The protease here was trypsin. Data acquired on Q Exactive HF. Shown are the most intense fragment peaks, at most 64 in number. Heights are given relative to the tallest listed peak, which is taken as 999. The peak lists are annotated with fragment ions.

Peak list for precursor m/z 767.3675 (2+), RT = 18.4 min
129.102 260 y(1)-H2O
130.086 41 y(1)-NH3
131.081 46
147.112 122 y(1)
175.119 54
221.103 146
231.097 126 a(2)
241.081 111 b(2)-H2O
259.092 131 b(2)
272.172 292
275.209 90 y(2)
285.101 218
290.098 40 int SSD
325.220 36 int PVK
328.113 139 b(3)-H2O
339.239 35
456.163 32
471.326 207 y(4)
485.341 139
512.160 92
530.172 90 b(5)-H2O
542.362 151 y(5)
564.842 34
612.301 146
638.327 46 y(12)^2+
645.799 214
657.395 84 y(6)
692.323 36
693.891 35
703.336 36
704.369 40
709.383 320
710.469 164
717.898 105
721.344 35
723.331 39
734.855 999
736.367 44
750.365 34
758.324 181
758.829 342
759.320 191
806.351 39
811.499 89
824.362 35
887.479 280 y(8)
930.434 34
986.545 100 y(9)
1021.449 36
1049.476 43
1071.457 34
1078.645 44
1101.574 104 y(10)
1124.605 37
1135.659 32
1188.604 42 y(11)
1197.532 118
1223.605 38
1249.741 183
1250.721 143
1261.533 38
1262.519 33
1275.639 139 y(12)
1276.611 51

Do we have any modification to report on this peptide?
No, none.

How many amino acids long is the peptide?
14 residues.

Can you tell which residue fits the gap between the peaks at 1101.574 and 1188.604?
Gap 87.030: serine (S), residue mass 87.032.

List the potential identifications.
EESSDVETDAPVKK (99%)

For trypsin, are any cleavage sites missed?
1; cleavage was missed after K13.

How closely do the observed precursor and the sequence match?
Calculated m/z 767.3676 implies an error of -0.1 ppm.

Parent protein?
Histone chaperone domain-containing protein (100679697, A0A7M7IXE8), residues 32 to 45.